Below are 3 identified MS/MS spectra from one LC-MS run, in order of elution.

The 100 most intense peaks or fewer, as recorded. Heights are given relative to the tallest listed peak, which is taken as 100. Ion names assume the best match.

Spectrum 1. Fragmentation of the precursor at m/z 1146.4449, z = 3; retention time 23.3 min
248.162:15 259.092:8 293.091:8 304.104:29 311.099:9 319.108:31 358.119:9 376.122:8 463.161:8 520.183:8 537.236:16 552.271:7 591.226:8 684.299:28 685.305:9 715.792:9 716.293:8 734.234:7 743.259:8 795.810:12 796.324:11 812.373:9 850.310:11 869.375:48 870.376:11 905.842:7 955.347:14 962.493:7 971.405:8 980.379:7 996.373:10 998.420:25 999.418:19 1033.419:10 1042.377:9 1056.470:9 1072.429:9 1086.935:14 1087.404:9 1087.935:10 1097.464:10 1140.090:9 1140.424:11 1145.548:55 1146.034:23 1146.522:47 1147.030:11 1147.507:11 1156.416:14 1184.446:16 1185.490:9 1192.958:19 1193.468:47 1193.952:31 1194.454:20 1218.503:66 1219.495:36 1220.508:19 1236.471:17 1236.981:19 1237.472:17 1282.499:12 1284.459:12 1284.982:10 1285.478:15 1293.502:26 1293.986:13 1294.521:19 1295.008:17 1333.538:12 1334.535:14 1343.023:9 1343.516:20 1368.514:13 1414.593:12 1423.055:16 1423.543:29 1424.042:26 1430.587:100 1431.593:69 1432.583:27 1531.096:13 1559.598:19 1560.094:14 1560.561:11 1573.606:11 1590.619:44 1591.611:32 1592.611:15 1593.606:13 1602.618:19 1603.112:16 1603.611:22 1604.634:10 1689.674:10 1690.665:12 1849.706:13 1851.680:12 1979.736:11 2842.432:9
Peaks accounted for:
248.162,y2 +TK
537.236,y4 +C[+57.0215]E
684.299,y5 +F
812.373,y6 +Q
869.375,y7 +G
998.420,y8 +E
1218.503,y10 +GY
1333.538,y11 +D
1430.587,y12 +P
715.792,y12^2+
1590.619,y13 +C[+57.0215]
795.810,y13^2+
1689.674,y14 +V
1849.706,y15 +C[+57.0215]
1086.935,y18^2+ +GHE
1192.958,y20^2+ +PD
1236.471,y21^2+ +S
1293.502,y22^2+ +N
1343.023,y23^2+ +V
1423.055,y24^2+ +C[+57.0215]
1602.618,y28^2+
319.108,b3 +C[+57.0215]AS
376.122,b4 +G
463.161,b5 +S
591.226,b6 +Q
850.310,b8 +C[+57.0215]V
1573.606,y13-NH3
1184.446,y20-NH3^2+
1284.982,y22-NH3^2+
1334.535,y23-NH3^2+
358.119,b4-H2O
734.234,b7-NH3
1140.090,precursor-NH3^3+
685.305,y5 M+1
716.293,y12^2+ M+1
870.376,y7 M+1
999.418,y8 M+1
1140.424,precursor-NH3^3+ M+1
1193.468,y20^2+ M+1
1236.981,y21^2+ M+1
1237.472,y21^2+ M+2
1285.478,y22-NH3^2+ M+1
1343.516,y23^2+ M+1
1431.593,y12 M+1
1591.611,y13 M+1
1592.611,y13 M+2
1593.606,y13 M+3
1603.112,y28^2+ M+1
1603.611,y28^2+ M+2
1690.665,y14 M+1
Top hit: C[+57.0215]ASGSQC[+57.0215]VNSPDGHEC[+57.0215]VC[+57.0215]PDGYEGQFC[+57.0215]ETK picked at isotope +2
Reliability: probable, 95%
Formula: C136H203N41O54S5
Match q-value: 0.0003

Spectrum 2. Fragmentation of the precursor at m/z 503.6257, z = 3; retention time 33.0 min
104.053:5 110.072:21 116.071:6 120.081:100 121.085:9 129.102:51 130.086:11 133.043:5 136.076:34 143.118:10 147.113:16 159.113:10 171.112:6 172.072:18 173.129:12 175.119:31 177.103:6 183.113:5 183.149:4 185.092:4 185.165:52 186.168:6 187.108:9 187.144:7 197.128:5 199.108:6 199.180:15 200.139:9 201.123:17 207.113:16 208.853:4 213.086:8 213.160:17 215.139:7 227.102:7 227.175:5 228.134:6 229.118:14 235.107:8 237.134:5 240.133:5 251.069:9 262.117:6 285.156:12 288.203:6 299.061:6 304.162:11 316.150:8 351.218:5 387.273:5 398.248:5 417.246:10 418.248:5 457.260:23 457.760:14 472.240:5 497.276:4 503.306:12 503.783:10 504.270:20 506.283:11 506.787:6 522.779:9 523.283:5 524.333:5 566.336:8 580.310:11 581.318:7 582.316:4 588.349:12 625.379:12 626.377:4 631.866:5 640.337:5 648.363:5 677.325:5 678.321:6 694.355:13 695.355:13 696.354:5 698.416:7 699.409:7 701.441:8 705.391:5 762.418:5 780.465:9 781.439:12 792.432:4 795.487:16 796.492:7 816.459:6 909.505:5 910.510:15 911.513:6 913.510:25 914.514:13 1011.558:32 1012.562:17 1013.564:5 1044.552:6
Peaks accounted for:
175.119,y1 +R
288.203,y2 +I
387.273,y3 +V
524.333,y4 +H
625.379,y5 +T
795.487,y7 +GL
398.248,y7^2+
910.510,y8 +D
1011.558,y9 +T
506.283,y9^2+
648.363,y12^2+ +NGI
213.160,b2 +LV
497.276,y9-H2O^2+
185.165,a2
285.156,int NGI
110.072,immonium H
186.168,a2 M+1
506.787,y9^2+ M+1
626.377,y5 M+1
796.492,y7 M+1
911.513,y8 M+1
1012.562,y9 M+1
1013.564,y9 M+2
Top hit: LVNGITDGLTHVIR picked at isotope +1
Reliability: confident, 99%
Formula: C66H114N20O20
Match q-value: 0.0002

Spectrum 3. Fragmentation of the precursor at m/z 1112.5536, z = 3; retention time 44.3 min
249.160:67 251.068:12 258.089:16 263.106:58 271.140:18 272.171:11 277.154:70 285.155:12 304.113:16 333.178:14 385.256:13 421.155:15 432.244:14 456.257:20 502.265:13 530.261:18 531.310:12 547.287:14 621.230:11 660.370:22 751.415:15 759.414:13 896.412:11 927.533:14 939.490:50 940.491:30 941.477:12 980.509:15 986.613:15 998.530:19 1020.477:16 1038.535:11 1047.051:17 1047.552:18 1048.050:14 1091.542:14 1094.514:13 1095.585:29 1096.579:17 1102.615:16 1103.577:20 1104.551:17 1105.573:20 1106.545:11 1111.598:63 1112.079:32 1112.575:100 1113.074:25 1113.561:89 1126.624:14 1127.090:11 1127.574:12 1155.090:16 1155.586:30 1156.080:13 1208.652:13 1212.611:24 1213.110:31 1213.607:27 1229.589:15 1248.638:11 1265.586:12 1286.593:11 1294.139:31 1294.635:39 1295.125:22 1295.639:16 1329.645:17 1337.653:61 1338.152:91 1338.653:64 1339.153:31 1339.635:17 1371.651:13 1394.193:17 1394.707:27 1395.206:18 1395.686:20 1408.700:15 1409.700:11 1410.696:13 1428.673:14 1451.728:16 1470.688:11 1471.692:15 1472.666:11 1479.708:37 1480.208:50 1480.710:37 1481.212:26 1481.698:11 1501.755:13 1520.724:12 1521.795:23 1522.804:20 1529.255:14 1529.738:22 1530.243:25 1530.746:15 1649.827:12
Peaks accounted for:
333.178,y3 +DAK
432.244,y4 +V
531.310,y5 +V
759.414,y7 +VE
1408.700,y12
1521.795,y13 +I
1047.051,y18^2+
1104.551,y19^2+ +D
1155.090,y20^2+ +T
1212.611,y21^2+ +D
1294.139,y22^2+ +Y
1394.193,y24^2+ +LS
1479.708,y26^2+ +GN
1529.255,y27^2+ +V
277.154,b2 +IY
547.287,b5 +VGN
660.370,b6 +L
1337.653,b23^2+
1451.728,b25^2+ +EV
1038.535,y18-NH3^2+
1470.688,y26-H2O^2+
1520.724,y27-NH3^2+
530.261,b5-NH3
1229.589,b21-H2O^2+
249.160,a2
271.140,int VGN
285.155,int GNL
1047.552,y18^2+ M+1
1048.050,y18^2+ M+2
1155.586,y20^2+ M+1
1156.080,y20^2+ M+2
1213.110,y21^2+ M+1
1213.607,y21^2+ M+2
1294.635,y22^2+ M+1
1338.152,b23^2+ M+1
1338.653,b23^2+ M+2
1339.153,b23^2+ M+3
1409.700,y12 M+1
1410.696,y12 M+2
1480.208,y26^2+ M+1
1480.710,y26^2+ M+2
1481.212,y26^2+ M+3
1522.804,y13 M+1
Top hit: IYVGNLSYDTDNESLKIC[+57.0215]FDKVVEVVDAK picked at isotope +2
Reliability: confident, 99%
Formula: C148H233N35O50S
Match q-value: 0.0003

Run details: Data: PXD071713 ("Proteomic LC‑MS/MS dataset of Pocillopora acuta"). Sample: Pocillopora acuta. Experimental condition: material: whole larvae (pool of 10); time: planula larva. enzyme=trypsin. Fragmentation by HCD; spectra measured on Q Exactive HF.